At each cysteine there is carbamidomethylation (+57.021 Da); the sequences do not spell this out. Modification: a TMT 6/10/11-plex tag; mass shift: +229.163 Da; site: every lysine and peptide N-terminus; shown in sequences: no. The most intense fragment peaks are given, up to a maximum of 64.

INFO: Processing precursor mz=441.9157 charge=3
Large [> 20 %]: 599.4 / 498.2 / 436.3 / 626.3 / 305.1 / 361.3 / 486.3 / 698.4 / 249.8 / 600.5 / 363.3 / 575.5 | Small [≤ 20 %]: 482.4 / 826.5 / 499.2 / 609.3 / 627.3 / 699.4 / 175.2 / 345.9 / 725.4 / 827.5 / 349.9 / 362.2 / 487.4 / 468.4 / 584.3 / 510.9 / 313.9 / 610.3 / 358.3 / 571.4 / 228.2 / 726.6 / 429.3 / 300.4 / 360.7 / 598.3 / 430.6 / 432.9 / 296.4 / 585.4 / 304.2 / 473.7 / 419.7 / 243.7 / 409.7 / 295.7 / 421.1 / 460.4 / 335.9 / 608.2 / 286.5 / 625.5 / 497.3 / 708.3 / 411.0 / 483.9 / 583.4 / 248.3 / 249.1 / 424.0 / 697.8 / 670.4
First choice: QAGLVQHGQ[+0.9840]R
Confidence: 0.99
Also possible: none
Molecular formula: C53[13C]4H95N18[15N]O17 | Error: -0.4 ppm | Intensity explained: 79% | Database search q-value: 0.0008 | Species: Paratrimastix pyriformis
Marked peaks:
175.2: y1
249.8: y4^2
304.2: y2
358.3: b1
361.3: y3
362.2: y3+i
363.3: y6^2
429.3: b2
436.3: prec-H2O^3
482.4: b7^2
483.9: y9^2
486.3: b3
487.4: b3+i
498.2: y4
499.2: y4+i
510.9: b8^2
575.5: b9^2
599.4: b4
600.5: b4+i
609.3: y5-NH3
610.3: y5-NH3+i
626.3: y5
627.3: y5+i
698.4: b5
699.4: b5+i
725.4: y6
826.5: b6
827.5: b6+i

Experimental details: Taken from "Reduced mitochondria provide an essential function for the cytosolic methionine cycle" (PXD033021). The sample derives from Paratrimastix pyriformis. Proteins were subjected to digestion with trypsin. Spectra were acquired by CID fragmentation; the instrument was Orbitrap Fusion. Fragment tolerance: 0.5 m/z.